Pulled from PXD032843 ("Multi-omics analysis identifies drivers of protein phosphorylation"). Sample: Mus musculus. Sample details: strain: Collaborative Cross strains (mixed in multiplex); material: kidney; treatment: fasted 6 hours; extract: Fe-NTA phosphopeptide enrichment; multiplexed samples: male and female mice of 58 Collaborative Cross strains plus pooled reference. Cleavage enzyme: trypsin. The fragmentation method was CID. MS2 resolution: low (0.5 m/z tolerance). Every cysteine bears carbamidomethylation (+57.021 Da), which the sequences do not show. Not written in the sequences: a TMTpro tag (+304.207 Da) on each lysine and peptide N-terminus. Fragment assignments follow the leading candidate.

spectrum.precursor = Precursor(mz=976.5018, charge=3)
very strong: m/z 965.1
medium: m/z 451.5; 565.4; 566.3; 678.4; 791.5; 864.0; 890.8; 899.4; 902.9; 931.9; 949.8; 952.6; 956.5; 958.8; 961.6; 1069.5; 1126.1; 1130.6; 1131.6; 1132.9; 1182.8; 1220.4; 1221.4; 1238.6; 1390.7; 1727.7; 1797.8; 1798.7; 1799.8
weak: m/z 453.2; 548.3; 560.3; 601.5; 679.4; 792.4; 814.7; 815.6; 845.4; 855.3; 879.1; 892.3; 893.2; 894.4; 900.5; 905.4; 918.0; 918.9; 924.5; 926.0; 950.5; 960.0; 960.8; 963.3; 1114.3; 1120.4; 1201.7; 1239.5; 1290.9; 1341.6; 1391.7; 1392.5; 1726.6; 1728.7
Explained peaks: 565.4 is y(2) | 678.4 is y(3) | 1797.8 is b(12) | 1130.6 is y(7) | 1238.6 is b(7) | 451.5 is y(1) | 1220.4 is b(7)-H2O | 791.5 is y(4) | 864.0 is b(11)++ | 1221.4 is b(7)-H2O iso1 | 1726.6 is b(11) | 1201.7 is y(8) | 845.4 is y(12)++ | 1239.5 is b(7) iso1 | 924.5 is y(14)++ | 601.5 is y(8)++ | 679.4 is y(3) iso1 | 792.4 is y(4) iso1
Possible peptides:
* TWT(ph)FCGTPEYVAPEIILNK (confidence 50%)
* TWTFCGT(ph)PEYVAPEIILNK (confidence 30%)
* T(ph)WTFCGTPEYVAPEIILNK (confidence 15%)
The doubt is over which residue is modified.
Protein match: cGMP-dependent protein kinase 1 (Prkg1, P0C605) | Neutral mass: 2926.484 Da